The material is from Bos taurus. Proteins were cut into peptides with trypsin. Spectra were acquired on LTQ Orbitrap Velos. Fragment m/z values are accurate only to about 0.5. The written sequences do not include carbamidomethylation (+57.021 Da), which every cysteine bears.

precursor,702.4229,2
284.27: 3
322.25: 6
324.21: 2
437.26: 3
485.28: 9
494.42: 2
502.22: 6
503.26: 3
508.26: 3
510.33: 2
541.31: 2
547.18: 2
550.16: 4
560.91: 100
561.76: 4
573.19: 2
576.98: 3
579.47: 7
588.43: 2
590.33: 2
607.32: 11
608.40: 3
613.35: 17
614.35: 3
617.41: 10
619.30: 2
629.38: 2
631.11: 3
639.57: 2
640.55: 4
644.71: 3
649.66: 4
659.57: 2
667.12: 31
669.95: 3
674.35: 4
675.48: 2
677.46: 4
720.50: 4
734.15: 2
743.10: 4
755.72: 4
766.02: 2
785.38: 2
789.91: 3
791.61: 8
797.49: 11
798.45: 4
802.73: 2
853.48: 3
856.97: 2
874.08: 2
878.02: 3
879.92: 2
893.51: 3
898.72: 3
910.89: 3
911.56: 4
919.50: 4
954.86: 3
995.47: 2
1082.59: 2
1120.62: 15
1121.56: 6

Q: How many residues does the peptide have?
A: Residue count: 12.

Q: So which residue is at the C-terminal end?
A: Arginine, written R.

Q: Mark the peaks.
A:
y2 +FR	322.25
y3 +Y	485.28
y4 +Q	613.35
y6 +LA	797.49
y9 +PLL	1120.62
y9++	560.91
y10++ +L	617.41
b3 +GLL	284.27
b5 +PL	494.42
b6 +L	607.32
b7 +L	720.50
b8 +A	791.61
y7-NH3	893.51
a6	579.47
b6 isotope	608.40
y4 isotope	614.35
y6 isotope	798.45
y9 isotope	1121.56

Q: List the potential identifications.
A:
1) GLLPLLLAQYFR (99%)

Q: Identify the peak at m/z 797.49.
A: m/z 797.49 represents y6, namely the last 6 residues (LAQYFR), charge 1+.

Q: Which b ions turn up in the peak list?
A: b3, b5, b6, b7 and b8.

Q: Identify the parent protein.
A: carbonic anhydrase (CA14, A0AAA9SVP0), residues 200 to 211.